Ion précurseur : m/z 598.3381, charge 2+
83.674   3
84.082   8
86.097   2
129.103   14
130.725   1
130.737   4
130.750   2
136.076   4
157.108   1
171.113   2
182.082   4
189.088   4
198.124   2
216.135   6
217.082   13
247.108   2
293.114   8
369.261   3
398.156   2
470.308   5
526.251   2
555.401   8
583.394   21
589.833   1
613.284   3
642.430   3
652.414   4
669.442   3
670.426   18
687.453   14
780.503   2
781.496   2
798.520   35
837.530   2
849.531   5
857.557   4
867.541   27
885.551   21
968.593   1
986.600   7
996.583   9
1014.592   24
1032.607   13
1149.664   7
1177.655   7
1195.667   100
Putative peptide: RVITISKSEY
Probability correct: 99%
Lower-ranked matches: none
Mods: none
Theoretical neutral mass: 1194.6608 Da
Bonds covered: 7 of 9
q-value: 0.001
From protein: Mitotic checkpoint serine/threonine-protein kinase BUB1 (BUB1, O43683)
Location: 210-219
Protein's organism: Homo sapiens
Measured neutral mass: 1194.662 Da
Stretches of unproven order: R1-I3
Peak labels: 1195.667 [precursor], 798.520 [b7], 867.541 [b8-H2O], 1014.592 [b9], 885.551 [b8], 583.394 [b5], 670.426 [b6], 217.082 [int. SE], 996.583 [b9-H2O], 293.114 [y2-H2O], 84.082 [imm. K-NH3], 555.401 [a5], 986.600 [a9], 216.135 [int. SK], 470.308 [b4], 182.082 [y1], 189.088 [int. SE-CO], 652.414 [b6-H2O], 857.557 [a8], 136.076 [imm. Y], 613.284 [y5], 369.261 [b3], 642.430 [a6], 86.097 [imm. L/I], 781.496 [b7-NH3], 398.156 [y3], 198.124 [int. SK-H2O], 526.251 [y4], 780.503 [b7-H2O]

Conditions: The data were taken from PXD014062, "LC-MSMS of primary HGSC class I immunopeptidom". This one is from Homo sapiens. Conditions of this sample: material: ovarian tumor tissue; clinical group: high-grade serous ovarian carcinoma; extract: MHC class I immunoprecipitated peptides (W6/32). Prep note: protease digestion skipped. Instrument for these spectra: Q Exactive HF.